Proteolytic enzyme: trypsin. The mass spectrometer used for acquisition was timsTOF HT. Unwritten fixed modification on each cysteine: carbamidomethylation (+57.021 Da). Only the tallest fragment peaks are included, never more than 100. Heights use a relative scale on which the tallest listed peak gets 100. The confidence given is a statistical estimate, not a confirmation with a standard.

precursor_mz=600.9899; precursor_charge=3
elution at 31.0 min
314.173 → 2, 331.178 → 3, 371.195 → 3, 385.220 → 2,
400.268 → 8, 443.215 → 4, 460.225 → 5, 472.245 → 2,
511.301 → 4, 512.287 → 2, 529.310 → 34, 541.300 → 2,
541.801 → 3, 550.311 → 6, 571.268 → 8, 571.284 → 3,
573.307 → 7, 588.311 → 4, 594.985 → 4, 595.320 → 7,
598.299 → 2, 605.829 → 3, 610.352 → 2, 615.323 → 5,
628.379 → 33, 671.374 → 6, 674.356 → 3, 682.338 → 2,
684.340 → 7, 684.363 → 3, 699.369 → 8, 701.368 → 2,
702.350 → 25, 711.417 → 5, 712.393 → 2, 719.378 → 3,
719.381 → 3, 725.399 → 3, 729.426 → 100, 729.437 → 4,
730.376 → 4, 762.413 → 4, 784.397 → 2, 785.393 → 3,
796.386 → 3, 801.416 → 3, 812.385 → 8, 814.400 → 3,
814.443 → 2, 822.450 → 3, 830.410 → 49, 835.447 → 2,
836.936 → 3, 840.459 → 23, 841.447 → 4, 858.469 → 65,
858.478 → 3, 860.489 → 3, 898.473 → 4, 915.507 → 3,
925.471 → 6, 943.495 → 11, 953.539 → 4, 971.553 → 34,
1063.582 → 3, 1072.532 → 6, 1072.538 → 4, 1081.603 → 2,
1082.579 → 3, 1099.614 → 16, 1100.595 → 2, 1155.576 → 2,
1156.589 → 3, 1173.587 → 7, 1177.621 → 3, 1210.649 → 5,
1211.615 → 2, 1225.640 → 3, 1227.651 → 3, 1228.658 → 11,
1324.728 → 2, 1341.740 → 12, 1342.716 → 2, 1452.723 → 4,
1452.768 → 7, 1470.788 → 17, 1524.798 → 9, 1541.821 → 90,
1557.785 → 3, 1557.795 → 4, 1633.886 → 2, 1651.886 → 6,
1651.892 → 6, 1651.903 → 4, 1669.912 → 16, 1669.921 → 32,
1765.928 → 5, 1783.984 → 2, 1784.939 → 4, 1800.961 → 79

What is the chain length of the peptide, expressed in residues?
15 residues.

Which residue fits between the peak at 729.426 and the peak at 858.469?
Spacing 129.043 -> glutamate (E), residue mass 129.043.

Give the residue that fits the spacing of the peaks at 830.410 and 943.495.
The peaks are 113.085 apart, matching leucine or isoleucine (L/I) with residue mass 113.084.

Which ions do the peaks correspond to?
y6: 729.426
y13: 1541.821
precursor: 1800.961
y7: 858.469
b7: 830.410
y8: 971.553
y4: 529.310
y5: 628.379
b6: 702.350
y7-H2O: 840.459
y12: 1470.788
y14: 1669.912
y9: 1099.614
y11: 1341.740
b8: 943.495
y10: 1228.658
y13-NH3: 1524.798
y3: 400.268
y12-H2O: 1452.768
b10: 1173.587
precursor-NH3+++: 595.320
b6-H2O: 684.340
b5: 573.307
y11++: 671.374
b9: 1072.532
y9++: 550.311
b4: 460.225
y6-H2O: 711.417
y10-H2O: 1210.649
y8-H2O: 953.539
y14-H2O: 1651.903
internal-AELE: 443.215
precursor-H2O+++: 594.985
y13-H2O++: 762.413
b13: 1557.795
y7-NH3: 841.447
y4-H2O: 511.301
y9-NH3++: 541.801
b3: 331.178
a6: 674.356
b10-H2O 13C: 1156.589
internal-LEQ: 371.195
y10-H2O++: 605.829
y9-NH3: 1082.579
b10-H2O: 1155.576
y9-H2O++: 541.300
b8++: 472.245
y4-NH3: 512.287
y9-H2O: 1081.603
internal-VER: 385.220
internal-AEL: 314.173
y6-NH3: 712.393

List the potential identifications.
{"MKAELEQLETVERPK": "99%"}

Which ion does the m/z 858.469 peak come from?
Assignment for m/z 858.469: y7, i.e. the last 7 residues (ETVERPK), charge 1+.